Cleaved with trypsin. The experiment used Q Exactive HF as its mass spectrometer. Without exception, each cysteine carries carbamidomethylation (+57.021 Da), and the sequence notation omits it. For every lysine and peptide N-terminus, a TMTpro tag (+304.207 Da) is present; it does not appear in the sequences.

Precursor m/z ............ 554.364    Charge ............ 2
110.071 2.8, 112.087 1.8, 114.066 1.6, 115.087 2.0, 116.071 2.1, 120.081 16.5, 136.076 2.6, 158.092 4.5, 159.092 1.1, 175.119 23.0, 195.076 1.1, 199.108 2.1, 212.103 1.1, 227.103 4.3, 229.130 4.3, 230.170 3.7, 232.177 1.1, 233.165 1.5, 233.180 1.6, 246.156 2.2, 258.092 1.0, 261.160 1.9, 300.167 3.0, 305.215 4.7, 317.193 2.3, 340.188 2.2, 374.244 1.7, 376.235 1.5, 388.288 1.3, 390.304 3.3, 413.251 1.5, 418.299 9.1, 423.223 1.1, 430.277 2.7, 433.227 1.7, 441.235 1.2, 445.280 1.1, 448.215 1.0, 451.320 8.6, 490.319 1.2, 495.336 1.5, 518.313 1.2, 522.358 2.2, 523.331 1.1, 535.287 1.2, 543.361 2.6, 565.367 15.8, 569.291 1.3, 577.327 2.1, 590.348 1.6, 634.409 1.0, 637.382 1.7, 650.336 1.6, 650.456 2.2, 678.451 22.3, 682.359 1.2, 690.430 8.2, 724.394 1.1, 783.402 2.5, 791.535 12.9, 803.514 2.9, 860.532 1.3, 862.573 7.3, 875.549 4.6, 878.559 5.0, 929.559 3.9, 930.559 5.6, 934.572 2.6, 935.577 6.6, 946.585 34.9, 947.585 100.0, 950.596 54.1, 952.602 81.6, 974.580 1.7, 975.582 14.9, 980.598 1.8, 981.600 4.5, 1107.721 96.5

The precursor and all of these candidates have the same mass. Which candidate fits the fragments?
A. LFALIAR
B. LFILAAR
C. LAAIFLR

Answer B: LFILAAR. Series b and y, matched ions: 7 for A, 11 for B and 3 for C.

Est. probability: 99%
Peak assignments: parent 1107.72; y1 175.12; b3 678.45; imm F 120.08; b2 565.37; b4 791.54; b1 418.30; y6 690.43; b5 862.57; cleaved tag 305.22; y1-NH3 158.09; y2-NH3 229.13; a1 390.30; y3-NH3 300.17; y4 430.28; y5 543.36; y3 317.19; y2 246.16; a3 650.46; imm R-NH3 112.09; internal FIL 374.24; y4-NH3 413.25; internal FILA 445.28